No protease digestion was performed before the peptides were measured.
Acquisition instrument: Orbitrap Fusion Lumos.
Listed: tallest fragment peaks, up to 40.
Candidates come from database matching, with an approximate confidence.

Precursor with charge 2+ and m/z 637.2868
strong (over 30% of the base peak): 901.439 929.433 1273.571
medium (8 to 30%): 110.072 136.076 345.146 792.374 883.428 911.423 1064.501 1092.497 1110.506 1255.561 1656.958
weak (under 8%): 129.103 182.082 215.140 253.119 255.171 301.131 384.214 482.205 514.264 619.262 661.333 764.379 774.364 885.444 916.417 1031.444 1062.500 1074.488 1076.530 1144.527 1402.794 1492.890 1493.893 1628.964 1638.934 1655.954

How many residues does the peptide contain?
A total of 9 residues.

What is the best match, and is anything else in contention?
ELDRFMHYY
Match probability: 99%
Close rivals: n/a

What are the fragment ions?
{"Imm-H": 110.072, "Imm-Y": 136.076, "y1": 182.082, "a2": 215.140, "HY internal": 301.131, "y2": 345.146, "y3": 482.205, "b4": 514.264, "b5": 661.333, "a6": 764.379, "b6-H2O": 774.364, "b6": 792.374, "a7": 901.439, "b7-H2O": 911.423, "y6": 916.417, "b7": 929.433, "y7": 1031.444, "a8": 1064.501, "b8-H2O": 1074.488, "b8": 1092.497, "y8": 1144.527, "prec": 1273.571}

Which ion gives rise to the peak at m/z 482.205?
m/z 482.205 is assigned as y3, that is, the last 3 residues (HYY), charge 1+.

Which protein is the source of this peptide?
Ankyrin repeat and IBR domain-containing protein 1 (ANKIB1, Q9P2G1), residues 594 to 602.

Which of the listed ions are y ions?
y1, y2, y3, y6, y7 and y8.